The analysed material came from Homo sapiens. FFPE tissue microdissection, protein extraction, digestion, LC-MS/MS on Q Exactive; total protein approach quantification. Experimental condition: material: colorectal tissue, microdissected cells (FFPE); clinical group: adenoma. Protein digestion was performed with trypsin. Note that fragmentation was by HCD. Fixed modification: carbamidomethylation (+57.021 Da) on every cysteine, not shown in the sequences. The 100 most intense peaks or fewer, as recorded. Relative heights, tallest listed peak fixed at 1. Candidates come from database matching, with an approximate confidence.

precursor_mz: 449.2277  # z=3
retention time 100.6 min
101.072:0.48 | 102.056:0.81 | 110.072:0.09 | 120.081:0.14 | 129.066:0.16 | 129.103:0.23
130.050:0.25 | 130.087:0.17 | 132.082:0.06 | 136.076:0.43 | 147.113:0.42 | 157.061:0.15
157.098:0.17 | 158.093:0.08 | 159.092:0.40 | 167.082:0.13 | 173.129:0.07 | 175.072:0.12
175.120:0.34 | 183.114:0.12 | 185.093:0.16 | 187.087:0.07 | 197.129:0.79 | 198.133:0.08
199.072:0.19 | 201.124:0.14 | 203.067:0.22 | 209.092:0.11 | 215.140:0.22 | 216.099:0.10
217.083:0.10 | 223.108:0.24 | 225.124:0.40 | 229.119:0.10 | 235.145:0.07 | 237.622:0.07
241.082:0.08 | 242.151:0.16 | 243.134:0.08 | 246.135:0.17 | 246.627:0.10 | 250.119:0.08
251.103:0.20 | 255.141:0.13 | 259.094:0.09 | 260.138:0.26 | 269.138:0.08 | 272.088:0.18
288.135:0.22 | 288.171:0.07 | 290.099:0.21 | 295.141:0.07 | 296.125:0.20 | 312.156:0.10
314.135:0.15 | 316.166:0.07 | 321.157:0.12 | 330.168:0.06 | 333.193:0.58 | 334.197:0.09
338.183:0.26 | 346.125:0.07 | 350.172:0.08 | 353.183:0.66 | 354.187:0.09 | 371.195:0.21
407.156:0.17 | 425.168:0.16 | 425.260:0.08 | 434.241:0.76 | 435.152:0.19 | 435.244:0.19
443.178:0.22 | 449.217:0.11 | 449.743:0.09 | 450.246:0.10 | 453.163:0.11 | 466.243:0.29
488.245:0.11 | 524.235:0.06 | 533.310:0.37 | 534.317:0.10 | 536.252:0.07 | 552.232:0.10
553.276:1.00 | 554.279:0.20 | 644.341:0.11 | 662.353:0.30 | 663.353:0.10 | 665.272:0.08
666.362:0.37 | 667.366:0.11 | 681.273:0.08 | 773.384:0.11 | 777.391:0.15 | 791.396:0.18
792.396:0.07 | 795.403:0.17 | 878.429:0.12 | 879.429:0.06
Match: ELQPSEEVTWK
Est. probability: 0.99
Modified residues: none
Calculated mass: 1344.6561 Da
Mass error: +3.8 ppm
Cleavages seen: 9 of 10
Precursor neutral mass: 1344.661 Da
Ion assignments: 101.07 -> imm(Q) | 102.06 -> a1 | 129.10 -> y1-18 | 130.09 -> y1-17 | 147.11 -> y1 | 159.09 -> imm(W) | 215.14 -> a2 | 225.12 -> b2-18 | 243.13 -> b2 | 296.13 -> internal PSE-18 | 312.16 -> internal EVT-18 | 314.14 -> internal PSE | 316.17 -> y2-17 | 330.17 -> internal EVT | 333.19 -> y2 | 334.20 -> y2+i | 346.13 -> internal SEE | 353.18 -> b3-18 | 354.19 -> b3-18+i | 371.20 -> b3 | 434.24 -> y3 | 435.24 -> y3+i | 443.18 -> internal PSEE | 488.25 -> y8^2 | 533.31 -> y4 | 534.32 -> y4+i | 644.34 -> y5-18 | 662.35 -> y5 | 663.35 -> y5+i | 773.38 -> y6-18 | 791.40 -> y6 | 792.40 -> y6+i | 878.43 -> y7 | 879.43 -> y7+i
Likely also present: SDSYVELSQYR [z=3] - 175.12 -> y1 | 203.07 -> b2 | 290.10 -> b3 | 338.18 -> y2 | 453.16 -> b4 | 466.24 -> y3 | 552.23 -> b5 | 553.28 -> y4 | 666.36 -> y5 | 681.27 -> b6 | 795.40 -> y6